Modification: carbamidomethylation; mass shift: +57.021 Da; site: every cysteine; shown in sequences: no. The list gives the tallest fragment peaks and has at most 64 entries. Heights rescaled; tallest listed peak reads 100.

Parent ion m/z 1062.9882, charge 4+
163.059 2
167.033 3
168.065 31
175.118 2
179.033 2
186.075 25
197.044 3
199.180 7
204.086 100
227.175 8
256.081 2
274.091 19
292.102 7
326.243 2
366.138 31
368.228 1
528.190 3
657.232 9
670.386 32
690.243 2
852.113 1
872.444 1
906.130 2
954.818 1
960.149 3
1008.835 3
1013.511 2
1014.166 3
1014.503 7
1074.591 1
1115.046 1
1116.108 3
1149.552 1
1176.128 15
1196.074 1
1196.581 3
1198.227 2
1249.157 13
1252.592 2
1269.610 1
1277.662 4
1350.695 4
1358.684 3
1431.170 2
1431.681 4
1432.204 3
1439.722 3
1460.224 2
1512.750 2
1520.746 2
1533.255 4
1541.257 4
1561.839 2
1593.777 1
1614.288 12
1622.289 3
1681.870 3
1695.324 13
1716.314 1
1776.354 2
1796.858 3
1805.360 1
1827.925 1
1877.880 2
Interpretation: IIVPLNNREN(HexNAc5Hex4Fuc1NeuAc1)ISDPTSPLR
Chance of being right: 90%
Next best: none found
Mods: an N-glycan of composition HexNAc5Hex4Fuc1NeuAc1 on N10 | Elemental formula: C174H290N34O87 | Calculated mass: 4247.9314 Da | Matched intensity: 77% | Backbone bonds with an ion: 5 of 18 | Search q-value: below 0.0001 | Precursor neutral mass: 4247.924 Da
Labelled peaks:
168.065 → ox HexNAc-2H2O
175.118 → y1
186.075 → ox HexNAc-H2O
199.180 → a2
204.086 → ox HexNAc
227.175 → b2
274.091 → ox NeuAc-H2O
292.102 → ox NeuAc
326.243 → b3
366.138 → ox HexHexNAc
368.228 → y3-NH3
528.190 → ox Hex2HexNAc
657.232 → ox HexHexNAcNeuAc
670.386 → y6
852.113 → Y2³⁺
872.444 → y8
906.130 → Y3³⁺
960.149 → Y4³⁺
1014.166 → Y5³⁺
1014.503 → Y5³⁺ isotope
1074.591 → Y0²⁺
1176.128 → Y1²⁺
1249.157 → Y1+Fuc²⁺
1277.662 → Y2²⁺
1350.695 → Y2+Fuc²⁺
1358.684 → Y3²⁺
1439.722 → Y4²⁺
1520.746 → Y5²⁺

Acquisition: Proteolysis: trypsin. Fragmented using HCD.